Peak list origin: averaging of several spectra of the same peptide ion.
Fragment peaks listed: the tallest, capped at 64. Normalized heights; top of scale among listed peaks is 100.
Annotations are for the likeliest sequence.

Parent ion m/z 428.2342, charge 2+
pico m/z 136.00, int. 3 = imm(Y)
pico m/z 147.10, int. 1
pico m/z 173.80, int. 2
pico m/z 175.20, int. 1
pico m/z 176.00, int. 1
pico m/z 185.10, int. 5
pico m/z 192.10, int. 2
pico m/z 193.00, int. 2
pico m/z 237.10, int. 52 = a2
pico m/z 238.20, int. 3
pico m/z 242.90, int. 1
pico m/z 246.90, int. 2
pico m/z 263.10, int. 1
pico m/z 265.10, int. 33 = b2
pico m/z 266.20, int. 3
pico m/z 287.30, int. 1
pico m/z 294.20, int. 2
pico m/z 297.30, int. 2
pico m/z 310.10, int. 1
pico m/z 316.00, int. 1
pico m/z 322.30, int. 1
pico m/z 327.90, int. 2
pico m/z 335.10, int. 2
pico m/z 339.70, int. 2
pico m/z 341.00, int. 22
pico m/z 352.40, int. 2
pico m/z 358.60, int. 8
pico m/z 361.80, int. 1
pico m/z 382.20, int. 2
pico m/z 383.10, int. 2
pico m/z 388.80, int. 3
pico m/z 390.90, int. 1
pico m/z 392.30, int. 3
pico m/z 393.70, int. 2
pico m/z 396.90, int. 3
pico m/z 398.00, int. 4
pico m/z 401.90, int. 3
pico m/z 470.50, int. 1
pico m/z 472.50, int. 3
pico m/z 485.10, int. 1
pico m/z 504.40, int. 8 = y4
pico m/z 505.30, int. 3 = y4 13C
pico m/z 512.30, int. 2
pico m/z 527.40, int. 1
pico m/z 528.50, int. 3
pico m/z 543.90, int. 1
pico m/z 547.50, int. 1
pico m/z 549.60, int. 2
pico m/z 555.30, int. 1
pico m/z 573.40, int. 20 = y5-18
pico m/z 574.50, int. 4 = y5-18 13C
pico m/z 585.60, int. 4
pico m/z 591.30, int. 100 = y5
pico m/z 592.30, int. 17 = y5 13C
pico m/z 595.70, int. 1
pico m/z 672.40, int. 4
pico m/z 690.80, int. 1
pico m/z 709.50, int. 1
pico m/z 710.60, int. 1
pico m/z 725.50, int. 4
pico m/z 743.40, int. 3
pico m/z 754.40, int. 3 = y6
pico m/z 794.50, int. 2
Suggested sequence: TYSPLFK
P(correct): 95%
Elemental formula: C42H62N8O11
Monoisotopic mass: 854.4538 Da
Matched intensity: 65%
Source protein: Ubiquitin carboxyl-terminal hydrolase 15 (ubp15, Q9UTT1)
Protein's organism: Schizosaccharomyces pombe
Stretches of unproven order: P4-K7

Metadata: The sample derives from Schizosaccharomyces pombe. Precursors were fragmented using CID. Low-resolution MS/MS; allow 0.5 m/z on fragment masses.